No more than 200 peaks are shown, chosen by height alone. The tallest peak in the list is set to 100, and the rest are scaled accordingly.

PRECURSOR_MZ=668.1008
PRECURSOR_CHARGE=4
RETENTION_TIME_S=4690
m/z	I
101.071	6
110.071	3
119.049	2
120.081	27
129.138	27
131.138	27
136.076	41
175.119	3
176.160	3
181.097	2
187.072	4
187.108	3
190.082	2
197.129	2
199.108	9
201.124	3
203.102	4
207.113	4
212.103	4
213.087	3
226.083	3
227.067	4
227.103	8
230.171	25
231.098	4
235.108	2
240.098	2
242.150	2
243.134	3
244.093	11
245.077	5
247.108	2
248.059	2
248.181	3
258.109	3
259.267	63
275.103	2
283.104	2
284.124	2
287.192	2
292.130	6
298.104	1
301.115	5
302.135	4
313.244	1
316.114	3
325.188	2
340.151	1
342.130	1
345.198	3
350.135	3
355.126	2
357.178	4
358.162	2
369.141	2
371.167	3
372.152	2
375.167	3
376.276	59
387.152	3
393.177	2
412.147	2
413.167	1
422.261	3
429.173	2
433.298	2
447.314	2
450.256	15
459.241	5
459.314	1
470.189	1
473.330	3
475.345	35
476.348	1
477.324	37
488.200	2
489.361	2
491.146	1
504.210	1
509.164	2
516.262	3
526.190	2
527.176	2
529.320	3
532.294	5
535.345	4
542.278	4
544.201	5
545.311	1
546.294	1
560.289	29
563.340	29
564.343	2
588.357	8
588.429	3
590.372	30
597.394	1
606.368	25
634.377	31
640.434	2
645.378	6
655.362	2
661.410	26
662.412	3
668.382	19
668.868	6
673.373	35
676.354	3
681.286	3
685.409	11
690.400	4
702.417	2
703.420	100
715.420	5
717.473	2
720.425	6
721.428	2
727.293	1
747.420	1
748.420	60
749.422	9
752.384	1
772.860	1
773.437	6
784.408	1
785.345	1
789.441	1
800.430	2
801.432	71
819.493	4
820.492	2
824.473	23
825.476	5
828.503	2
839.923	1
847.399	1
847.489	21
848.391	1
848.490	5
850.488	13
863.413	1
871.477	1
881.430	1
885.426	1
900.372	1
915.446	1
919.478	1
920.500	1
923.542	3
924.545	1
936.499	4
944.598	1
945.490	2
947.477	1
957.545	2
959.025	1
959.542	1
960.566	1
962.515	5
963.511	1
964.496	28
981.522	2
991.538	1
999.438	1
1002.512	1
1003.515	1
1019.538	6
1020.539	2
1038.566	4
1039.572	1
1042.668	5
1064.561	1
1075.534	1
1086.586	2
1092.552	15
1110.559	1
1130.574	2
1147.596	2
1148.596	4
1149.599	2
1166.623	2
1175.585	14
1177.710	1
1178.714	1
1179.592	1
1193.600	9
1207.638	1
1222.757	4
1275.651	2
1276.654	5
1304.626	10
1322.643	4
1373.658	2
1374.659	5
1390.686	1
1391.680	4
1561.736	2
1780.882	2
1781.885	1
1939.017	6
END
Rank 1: (tmt)-GYLANVN(deam)GQQDIQDVYADVK(tmt) [high]
Molecular formula: C112[13C]8H187N27[15N]2O39; Precursor mass error: -0.3 ppm; Cleavages seen: 19 of 19; From protein: Adenylate kinase (adk, P16304); Residues: 190-209; Taxon: Bacillus subtilis
Peak annotations: imm Q (101.071); reporter (129.138); reporter (131.138); imm Y (136.076); tag ion (230.171); b1 (287.192); int. N(deam)GQ (301.115); int. YAD (350.135); int. QDI (357.178); int. QQD (372.152); y1 (376.276); a2 (422.261); int. N(deam)GQQ (429.173); b2 (450.256); y2 (475.345); y2 iso1 (476.348); a3 (535.345); b3 (563.340); b3 iso1 (564.343); y3 (590.372); b4 (634.377); y4 (661.410); y4 iso1 (662.412); a5 (720.425); a5 iso1 (721.428); b5 (748.420); b5 iso1 (749.422); a6 (819.493); a6 iso1 (820.492); y5 (824.473); y5 iso1 (825.476); b6 (847.489); b6 iso1 (848.490); y6 (923.542); y6 iso1 (924.545); b7-17 (945.490); b7 (962.515); b7 iso1 (963.511); a8 (991.538); b8-17 (1002.512); b8-17 iso1 (1003.515); b8 (1019.538); b8 iso1 (1020.539); y7 (1038.566); y7 iso1 (1039.572); b9-17 (1130.574); b9 (1147.596); y8 (1166.623); b10 (1275.651); b11-17 (1373.658); b11 (1390.686)

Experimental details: In terms of species, the sample is from Bacillus subtilis PY79. The sample: strain: PY79; material: mature spores; extract: high pH reversed-phase peptide fraction; fraction: 2. The sample was digested using trypsin. Analysis was carried out on Orbitrap Fusion.